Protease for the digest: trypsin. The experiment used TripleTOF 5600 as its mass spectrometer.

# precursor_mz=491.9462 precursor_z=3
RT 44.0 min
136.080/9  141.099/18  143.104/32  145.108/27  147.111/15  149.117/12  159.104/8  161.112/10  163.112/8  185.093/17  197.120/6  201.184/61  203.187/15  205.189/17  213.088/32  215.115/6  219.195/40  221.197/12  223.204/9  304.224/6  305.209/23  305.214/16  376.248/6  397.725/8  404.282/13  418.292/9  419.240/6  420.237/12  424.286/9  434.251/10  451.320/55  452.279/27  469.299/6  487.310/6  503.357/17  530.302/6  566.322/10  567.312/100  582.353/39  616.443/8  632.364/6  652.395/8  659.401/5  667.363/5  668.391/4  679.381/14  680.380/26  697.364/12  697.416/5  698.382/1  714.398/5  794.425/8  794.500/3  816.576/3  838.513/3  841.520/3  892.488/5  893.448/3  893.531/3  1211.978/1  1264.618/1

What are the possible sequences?
[iTRAQ8plex]-FDLPDMK[iTRAQ8plex] (0.95)

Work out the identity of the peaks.
305.214 = intact tag | 397.725 = y4++ | 424.286 = a1+ | 451.320 = y1+ | 452.279 = b1+ | 567.312 = b2+ | 582.353 = y2+ | 652.395 = a3+ | 679.381 = y3-H2O+ | 680.380 = b3+ | 794.425 = y4+ | 892.488 = b5+

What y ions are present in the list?
y1, y2 and y4.

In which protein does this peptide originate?
Interferon-induced, double-stranded RNA-activated protein kinase (EIF2AK2, P19525), residues 247 to 253.

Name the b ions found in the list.
b1, b2, b3 and b5.

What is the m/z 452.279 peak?
The annotation at m/z 452.279 is b1+, which stands for the first residue (F), charge 1+.